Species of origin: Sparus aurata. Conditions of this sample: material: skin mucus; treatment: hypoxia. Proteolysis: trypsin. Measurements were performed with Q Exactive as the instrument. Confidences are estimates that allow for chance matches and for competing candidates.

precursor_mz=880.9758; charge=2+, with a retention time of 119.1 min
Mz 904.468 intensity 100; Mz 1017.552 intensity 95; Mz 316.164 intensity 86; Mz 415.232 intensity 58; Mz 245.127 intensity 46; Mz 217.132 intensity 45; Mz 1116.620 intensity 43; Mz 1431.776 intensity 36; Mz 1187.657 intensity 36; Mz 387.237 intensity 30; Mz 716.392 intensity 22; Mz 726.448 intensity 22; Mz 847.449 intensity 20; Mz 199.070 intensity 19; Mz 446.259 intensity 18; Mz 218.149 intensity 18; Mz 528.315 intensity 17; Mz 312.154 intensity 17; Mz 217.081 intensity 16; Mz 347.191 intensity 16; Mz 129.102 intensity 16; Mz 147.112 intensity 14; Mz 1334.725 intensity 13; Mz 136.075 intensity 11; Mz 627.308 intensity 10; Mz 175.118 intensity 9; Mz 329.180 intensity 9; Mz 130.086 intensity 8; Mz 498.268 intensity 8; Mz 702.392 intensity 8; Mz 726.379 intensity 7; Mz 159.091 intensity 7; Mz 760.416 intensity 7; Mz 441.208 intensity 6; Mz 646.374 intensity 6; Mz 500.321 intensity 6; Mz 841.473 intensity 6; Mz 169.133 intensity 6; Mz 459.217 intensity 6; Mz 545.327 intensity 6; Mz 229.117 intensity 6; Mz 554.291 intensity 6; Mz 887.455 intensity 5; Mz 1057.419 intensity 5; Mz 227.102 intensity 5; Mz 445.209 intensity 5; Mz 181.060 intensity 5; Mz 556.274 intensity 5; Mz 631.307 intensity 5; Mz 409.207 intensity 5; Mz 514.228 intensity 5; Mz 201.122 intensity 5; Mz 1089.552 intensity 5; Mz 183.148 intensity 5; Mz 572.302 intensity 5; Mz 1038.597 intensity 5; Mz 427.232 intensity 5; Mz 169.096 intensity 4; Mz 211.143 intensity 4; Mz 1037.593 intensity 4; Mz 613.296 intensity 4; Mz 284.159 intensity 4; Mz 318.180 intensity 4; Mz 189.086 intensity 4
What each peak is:
y1 +K 147.112
y2 +A 218.149
y3 +E 347.191
y4 +V 446.259
y5 +V 545.327
y6 +T 646.374
y7 +N 760.416
y8 +S 847.449
y9 +G 904.468
y10 +I 1017.552
y11 +V 1116.620
y12 +A 1187.657
y13 +F 1334.725
y14 +P 1431.776
y14²⁺ 716.392
b2 +ES 217.081
y1-H2O 129.102
y1-NH3 130.086
y2-NH3 201.122
y3-H2O 329.180
b2-H2O 199.070
b3-H2O 312.154
b4-H2O 409.207
b5-H2O 556.274
b6-H2O 627.308
b7-H2O 726.379
a2 189.086
int. IP-CO 183.148
int. IP 211.143
int. PF-CO 217.132
int. VE 229.117
int. PF 245.127
int. PFA 316.164
int. FAV 318.180
int. PFAV 415.232
int. PFAVI 528.315
Possible sequences:
1. ESIPFAVIGSNTVVEAK [confident]
Formula: C79H129N19O26 | Mass error: +0.8 ppm | Bond coverage: 15 of 16 | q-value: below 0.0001 | Species: Sparus aurata